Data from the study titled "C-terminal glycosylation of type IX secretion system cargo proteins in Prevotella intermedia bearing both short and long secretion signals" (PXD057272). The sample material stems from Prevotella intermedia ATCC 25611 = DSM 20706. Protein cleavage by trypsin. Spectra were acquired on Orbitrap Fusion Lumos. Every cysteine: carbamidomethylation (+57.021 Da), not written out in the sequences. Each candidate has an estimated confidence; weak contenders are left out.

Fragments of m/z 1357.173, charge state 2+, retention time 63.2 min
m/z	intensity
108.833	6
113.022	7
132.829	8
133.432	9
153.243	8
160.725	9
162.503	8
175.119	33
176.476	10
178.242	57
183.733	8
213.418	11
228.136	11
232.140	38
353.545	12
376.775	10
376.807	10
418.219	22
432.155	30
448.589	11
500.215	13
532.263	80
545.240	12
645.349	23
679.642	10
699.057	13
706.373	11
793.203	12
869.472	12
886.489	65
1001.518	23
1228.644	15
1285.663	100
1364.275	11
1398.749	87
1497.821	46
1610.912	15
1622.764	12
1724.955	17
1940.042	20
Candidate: MANDLNDGGTNLVLGNLDQLINWGR, probability 99%
Mods: none | Intensity explained: 71% | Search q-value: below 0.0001 | From protein: NADH-quinone oxidoreductase subunit B (nuoB, A0A0H5BMP9) | Measured neutral mass: 2712.331 Da | Order taken from the database: M1-D4, N6-D7, G8-T10, N16-L17, Q19-L20
Assigned peaks: y_1 at 175.119 | y_2 at 232.140 | y_3 at 418.219 | y_4 at 532.263 | y_5 at 645.349 | y_7 at 886.489 | y_8 at 1001.518 | y_10 at 1228.644 | y_11 at 1285.663 | y_12 at 1398.749 | y_13 at 1497.821 | y_14 at 1610.912 | y_15 at 1724.955 | y_18 at 1940.042 | b_4 at 432.155 | b_5 at 545.240 | y_7-17 at 869.472 | internal LN at 228.136